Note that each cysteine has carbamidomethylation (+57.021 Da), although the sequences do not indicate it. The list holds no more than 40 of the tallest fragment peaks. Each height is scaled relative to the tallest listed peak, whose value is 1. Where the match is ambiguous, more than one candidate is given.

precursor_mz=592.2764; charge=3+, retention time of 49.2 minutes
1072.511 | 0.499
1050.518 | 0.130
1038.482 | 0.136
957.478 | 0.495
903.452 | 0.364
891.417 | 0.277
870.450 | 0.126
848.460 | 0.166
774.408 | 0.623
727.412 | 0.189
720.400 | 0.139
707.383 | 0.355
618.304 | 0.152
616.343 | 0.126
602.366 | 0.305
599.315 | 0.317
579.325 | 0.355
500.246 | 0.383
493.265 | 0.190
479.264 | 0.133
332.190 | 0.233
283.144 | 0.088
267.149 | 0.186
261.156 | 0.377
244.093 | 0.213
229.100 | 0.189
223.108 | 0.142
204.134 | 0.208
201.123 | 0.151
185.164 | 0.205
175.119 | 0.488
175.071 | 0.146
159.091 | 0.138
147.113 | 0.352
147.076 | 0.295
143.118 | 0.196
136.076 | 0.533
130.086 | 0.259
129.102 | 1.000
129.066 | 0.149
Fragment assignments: 147.113 y1+ +K, 204.134 y2+ +G, 261.156 y3+ +G, 332.190 y4+ +A, 479.264 y5+ +F, 720.400 y7+ +IQ, 848.460 y8+ +Q, 493.265 y9++ +H, 175.071 b2+ +SS, 129.102 y1-H2O+, 130.086 y1-NH3+, 147.076 a2+, 159.091 imm W
Plausible peptides:
- SSNEEGWHQIQFAGGK (99%)
PTMs: none; Chemical formula: C77H111N23O26; Precursor mass error: +0.2 ppm; Share of listed intensity explained: 33%; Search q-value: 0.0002; Observed mass: 1773.807 Da; Residues the ladder does not order: N3-W7, I10-Q11

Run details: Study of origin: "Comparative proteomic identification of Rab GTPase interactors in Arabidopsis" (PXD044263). Sample organism: Arabidopsis thaliana. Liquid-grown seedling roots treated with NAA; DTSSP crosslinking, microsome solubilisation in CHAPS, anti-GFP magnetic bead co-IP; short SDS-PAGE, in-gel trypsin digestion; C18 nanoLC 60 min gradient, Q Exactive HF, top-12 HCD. Sample details: strain: Col-0; material: roots; treatment: naphthyl acetic acid; dose: 5 µM; time: 3 days after treatment (17 days growth); medium: 0.3x Murashige and Skoog, 1% sucrose, liquid; extract: anti-GFP co-immunoprecipitation of crosslinked microsomes. Digestion: trypsin.